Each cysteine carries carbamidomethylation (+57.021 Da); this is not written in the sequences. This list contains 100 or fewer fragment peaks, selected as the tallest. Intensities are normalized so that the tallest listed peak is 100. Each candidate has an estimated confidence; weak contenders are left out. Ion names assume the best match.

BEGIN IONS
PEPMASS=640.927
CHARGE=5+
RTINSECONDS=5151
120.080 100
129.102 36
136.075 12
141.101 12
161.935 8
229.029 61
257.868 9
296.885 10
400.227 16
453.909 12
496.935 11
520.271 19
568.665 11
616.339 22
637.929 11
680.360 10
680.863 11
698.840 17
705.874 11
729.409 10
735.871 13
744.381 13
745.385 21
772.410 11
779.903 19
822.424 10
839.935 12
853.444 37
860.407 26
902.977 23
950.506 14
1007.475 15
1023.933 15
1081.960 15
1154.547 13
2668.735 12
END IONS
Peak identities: F immonium at 120.080; y1-H2O at 129.102; b3 at 400.227; b11 3+ at 453.909; b13 3+ at 520.271; y5 at 616.339; b11 2+ at 680.360; b11 2+ 13C at 680.863; y11 2+ at 698.840; b12-NH3 2+ at 735.871; b12 2+ at 744.381; y6 at 745.385; b13 2+ at 779.903; b14 2+ at 853.444; y7 at 860.407; b15 2+ at 902.977; b16-H2O 2+ at 950.506; y8 at 1007.475; y9 at 1154.547
Proposed sequence: KRDPQELLHNQQAFVIEFFDEDTPRK
Confidence: 0.90
Mods: none
Calculated monoisotopic mass: 3199.6051 Da
Explained intensity: 65%
Cleavages seen: 11 of 25
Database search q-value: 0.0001
Source protein: Centrosomal protein of 170 kDa protein B (CEP170B, Q9Y4F5)
Taxon: Homo sapiens
Order not fixed by the main ion series: K1-D3, P4-Q11, I16-E17, D22-K26

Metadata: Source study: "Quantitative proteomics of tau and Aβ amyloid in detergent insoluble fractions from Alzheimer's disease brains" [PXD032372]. In terms of species, the sample is from Homo sapiens. The peptides result from digestion with Lys-N. Which instrument and fragmentation? Orbitrap Eclipse and HCD.